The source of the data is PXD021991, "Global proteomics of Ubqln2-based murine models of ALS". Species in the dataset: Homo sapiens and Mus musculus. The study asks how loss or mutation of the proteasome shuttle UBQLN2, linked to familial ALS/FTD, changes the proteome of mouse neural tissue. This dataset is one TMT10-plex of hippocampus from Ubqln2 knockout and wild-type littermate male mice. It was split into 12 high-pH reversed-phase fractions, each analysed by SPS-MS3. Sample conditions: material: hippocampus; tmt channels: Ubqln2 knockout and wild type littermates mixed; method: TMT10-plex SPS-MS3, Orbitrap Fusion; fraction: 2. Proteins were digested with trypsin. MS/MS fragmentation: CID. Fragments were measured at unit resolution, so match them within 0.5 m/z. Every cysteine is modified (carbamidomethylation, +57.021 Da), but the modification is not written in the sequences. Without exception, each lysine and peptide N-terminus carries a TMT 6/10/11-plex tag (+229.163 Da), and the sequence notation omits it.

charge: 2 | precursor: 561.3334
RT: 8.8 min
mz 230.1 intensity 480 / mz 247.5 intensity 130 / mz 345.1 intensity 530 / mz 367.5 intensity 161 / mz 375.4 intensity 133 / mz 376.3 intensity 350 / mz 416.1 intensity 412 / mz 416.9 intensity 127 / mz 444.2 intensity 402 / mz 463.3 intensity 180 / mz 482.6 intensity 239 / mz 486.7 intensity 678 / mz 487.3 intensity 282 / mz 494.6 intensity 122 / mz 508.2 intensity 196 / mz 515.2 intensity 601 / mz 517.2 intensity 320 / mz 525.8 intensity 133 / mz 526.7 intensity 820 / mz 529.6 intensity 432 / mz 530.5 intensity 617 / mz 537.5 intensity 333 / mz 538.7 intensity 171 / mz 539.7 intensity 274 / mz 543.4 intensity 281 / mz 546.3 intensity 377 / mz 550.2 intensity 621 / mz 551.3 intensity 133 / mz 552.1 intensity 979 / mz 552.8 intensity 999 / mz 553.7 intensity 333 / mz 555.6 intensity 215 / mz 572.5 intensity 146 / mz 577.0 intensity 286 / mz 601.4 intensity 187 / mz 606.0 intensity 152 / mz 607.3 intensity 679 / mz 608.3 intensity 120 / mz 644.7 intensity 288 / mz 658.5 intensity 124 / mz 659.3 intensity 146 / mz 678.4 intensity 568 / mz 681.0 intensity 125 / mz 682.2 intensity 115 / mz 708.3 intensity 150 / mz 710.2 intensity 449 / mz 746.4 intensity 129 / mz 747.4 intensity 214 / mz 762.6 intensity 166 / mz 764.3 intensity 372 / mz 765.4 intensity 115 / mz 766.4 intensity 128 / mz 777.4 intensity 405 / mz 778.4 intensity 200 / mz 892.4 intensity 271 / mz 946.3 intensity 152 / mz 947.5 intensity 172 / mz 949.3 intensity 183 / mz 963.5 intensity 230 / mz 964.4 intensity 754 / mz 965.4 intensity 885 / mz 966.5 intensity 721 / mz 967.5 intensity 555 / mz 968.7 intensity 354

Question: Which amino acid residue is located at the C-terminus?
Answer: Lysine, i.e. K.

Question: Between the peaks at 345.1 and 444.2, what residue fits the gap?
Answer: The gap amounts to 99.1; the matching residue is valine (V) at residue mass 99.1.

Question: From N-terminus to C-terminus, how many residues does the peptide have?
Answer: A total of 7 residues.

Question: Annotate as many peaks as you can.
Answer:
precursor-H2O^2+ 552.1
y4 607.3
y3 550.2
b3 515.2
y5 678.4
b1 345.1
a2 416.1
y6 777.4
b2 444.2
y1 376.3
y6 iso1 778.4
y2 463.3
b5 659.3
y3 iso1 551.3
b6 746.4
y4 iso1 608.3

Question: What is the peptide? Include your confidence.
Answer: DVAGSSK
Estimated confidence: high
Also possible: none close